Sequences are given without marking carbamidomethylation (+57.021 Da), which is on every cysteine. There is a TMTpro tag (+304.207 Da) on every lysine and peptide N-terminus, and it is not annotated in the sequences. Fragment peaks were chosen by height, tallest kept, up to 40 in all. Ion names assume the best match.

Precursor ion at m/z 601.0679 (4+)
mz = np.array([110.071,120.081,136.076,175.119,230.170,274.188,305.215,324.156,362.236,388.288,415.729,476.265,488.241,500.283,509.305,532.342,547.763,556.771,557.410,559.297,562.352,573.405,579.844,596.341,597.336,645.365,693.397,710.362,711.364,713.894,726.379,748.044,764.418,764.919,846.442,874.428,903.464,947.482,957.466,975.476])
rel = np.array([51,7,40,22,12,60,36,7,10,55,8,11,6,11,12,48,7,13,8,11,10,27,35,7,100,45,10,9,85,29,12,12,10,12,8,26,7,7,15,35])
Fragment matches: 597.336 = y5, 711.364 = b4, 274.188 = y2, 110.071 = H immonium, 645.365 = y8++, 136.076 = Y immonium, 305.215 = cleaved tag, 975.476 = b6, 579.844 = y7++, 713.894 = y9++, 874.428 = b5, 175.119 = y1, 957.466 = b6-H2O, 556.771 = b7++, 726.379 = y6, 764.919 = y10++ iso1, 509.305 = b2, 559.297 = b9+++, 500.283 = y4, 476.265 = y9+++, 362.236 = b1, 562.352 = internal KE, 764.418 = y10++, 693.397 = internal MKE, 947.482 = a6, 324.156 = internal EPP, 120.081 = F immonium, 547.763 = b7-H2O++, 596.341 = b3, 903.464 = y12++
Top hit: GFSDYTHMKEPPEVR
Assignment confidence: 99%
Precursor mass error: +1.3 ppm | Bond coverage: 13 of 14 | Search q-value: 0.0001 | Protein: Nebulette (Nebl, Q0II04) | Protein positions: 135-149 | Order taken from the database: P12-E13

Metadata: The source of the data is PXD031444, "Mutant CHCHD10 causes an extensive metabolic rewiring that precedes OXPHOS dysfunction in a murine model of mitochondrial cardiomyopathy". The sample analysed here came from Mus musculus. Protein digestion was performed with trypsin. Mass spectrometer: Orbitrap Fusion Lumos. Fragmentation method: HCD.